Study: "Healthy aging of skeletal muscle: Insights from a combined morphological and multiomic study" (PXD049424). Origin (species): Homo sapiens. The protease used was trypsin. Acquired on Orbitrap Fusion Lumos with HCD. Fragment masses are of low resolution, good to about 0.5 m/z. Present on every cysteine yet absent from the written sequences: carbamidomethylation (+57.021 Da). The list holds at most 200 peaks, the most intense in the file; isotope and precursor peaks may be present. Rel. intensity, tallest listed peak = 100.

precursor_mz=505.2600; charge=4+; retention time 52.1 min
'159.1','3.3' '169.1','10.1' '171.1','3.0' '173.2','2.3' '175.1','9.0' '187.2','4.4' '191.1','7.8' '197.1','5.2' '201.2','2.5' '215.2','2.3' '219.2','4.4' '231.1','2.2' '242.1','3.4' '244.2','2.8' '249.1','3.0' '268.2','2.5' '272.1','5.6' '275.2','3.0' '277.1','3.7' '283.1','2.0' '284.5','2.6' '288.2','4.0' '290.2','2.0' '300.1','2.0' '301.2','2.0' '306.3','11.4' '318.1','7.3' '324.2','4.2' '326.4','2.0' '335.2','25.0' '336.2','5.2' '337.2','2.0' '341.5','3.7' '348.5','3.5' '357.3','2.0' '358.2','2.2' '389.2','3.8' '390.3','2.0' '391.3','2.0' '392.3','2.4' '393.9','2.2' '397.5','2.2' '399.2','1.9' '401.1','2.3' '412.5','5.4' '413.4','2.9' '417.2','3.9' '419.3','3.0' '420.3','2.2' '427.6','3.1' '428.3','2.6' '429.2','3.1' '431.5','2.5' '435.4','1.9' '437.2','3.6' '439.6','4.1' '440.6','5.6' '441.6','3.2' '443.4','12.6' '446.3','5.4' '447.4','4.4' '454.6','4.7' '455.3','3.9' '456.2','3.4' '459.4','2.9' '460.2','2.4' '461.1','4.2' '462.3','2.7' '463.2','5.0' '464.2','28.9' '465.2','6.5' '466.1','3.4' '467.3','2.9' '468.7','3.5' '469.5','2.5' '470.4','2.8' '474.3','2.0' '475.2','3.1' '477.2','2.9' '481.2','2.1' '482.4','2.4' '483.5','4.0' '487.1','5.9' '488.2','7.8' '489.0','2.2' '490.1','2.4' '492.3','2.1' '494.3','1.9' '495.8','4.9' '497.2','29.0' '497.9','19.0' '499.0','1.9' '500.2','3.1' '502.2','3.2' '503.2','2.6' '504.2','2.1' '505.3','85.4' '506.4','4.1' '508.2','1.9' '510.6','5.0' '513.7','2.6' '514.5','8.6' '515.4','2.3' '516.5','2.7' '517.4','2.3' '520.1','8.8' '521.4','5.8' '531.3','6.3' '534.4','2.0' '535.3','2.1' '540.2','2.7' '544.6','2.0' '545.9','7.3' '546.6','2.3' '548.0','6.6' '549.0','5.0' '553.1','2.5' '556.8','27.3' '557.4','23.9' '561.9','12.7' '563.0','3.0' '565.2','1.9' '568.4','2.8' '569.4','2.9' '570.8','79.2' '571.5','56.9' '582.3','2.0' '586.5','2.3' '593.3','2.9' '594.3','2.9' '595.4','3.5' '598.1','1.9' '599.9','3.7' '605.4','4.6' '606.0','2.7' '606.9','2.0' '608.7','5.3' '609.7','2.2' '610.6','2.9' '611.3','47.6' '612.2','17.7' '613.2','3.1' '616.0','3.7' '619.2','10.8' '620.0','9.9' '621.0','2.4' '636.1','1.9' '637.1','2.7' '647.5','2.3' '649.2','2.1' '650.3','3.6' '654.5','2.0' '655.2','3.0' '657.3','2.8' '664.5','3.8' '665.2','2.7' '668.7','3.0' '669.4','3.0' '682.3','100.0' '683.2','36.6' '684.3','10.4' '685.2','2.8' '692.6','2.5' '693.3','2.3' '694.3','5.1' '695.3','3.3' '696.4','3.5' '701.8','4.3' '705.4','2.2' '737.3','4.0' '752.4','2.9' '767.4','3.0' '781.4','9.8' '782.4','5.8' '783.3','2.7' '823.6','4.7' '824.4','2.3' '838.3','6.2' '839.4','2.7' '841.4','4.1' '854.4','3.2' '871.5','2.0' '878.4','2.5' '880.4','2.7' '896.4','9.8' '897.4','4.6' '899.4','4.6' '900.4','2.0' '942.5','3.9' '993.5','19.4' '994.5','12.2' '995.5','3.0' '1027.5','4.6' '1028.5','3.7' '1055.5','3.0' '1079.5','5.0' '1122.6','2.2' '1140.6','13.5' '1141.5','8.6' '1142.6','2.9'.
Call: LKDVHETLGFPVAFECR
Probability correct: 99%
Calculated monoisotopic mass: 2017.0091 Da
Precursor mass error: +0.9 ppm
Intensity explained: 37%
Bonds covered: 10 of 16
Source protein: Titin (TTN, Q8WZ42)
Residues: 8049-8065
Protein's organism: Homo sapiens
Order not shown by the fragments: L1-K2, V4-G9
What each peak is:
- y5, 682.3
- b10++, 570.8
- y4, 611.3
- y5 13C, 683.2
- b9++, 497.2
- y3, 464.2
- y2, 335.2
- b9, 993.5
- y4 13C, 612.2
- b10, 1140.6
- b10-H2O++ or b15+++, 561.9
- b9 13C, 994.5
- y4++, 306.3
- b11++, 619.2
- y6, 781.4
- y1, 175.1
- b10 13C, 1141.5
- y3 13C, 465.2
- y6 13C, 782.4
- b2, 242.1
- y7, 878.4
- b3, 357.3